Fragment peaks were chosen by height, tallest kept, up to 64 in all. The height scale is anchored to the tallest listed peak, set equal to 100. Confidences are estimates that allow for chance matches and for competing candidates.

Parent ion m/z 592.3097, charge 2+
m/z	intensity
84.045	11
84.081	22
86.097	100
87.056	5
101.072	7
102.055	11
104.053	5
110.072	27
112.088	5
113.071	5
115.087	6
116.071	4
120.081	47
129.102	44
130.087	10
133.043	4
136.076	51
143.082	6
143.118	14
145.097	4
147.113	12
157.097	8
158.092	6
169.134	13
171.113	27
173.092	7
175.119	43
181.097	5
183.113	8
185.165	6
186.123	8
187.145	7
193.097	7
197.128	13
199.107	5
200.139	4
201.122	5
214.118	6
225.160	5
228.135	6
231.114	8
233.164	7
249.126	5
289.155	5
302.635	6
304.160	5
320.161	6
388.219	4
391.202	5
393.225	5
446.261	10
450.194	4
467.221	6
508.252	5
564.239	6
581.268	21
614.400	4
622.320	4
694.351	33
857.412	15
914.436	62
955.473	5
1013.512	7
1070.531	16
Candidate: LGVGYLNYER, 0.99
Chemical formula: C54H82N14O16 | Error: +1.3 ppm | Share of listed intensity explained: 62% | From protein: Importin 5 (EmuJ_000063800, A0A087VXA0) | Location: 786-795
Ions assigned:
imm. L/I	86.097
y7	914.436
imm. Y	136.076
GV-28 internal	129.102
y1	175.119
y5	694.351
b2	171.113
y4	581.268
y9	1070.531
y6	857.412
a2	143.118
imm. E-18	84.045
imm. E	102.055
GV internal	157.097
y8	1013.512
LN internal	228.135
GVG internal	214.118
y3	467.221
y4-17	564.239
y1-17	158.092
VGY internal	320.161
imm. N	87.056
imm. R-17	112.088
y2	304.160
y3-17	450.194
LN-28 internal	200.139

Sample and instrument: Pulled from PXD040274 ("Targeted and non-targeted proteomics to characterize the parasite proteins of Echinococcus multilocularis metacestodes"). Sample source (organism): Echinococcus multilocularis. Sample conditions: material: metacestode vesicle tissue; method: nanoLC C18, Q Exactive, data-dependent label-free. The digesting enzyme was trypsin. Fragmented using HCD.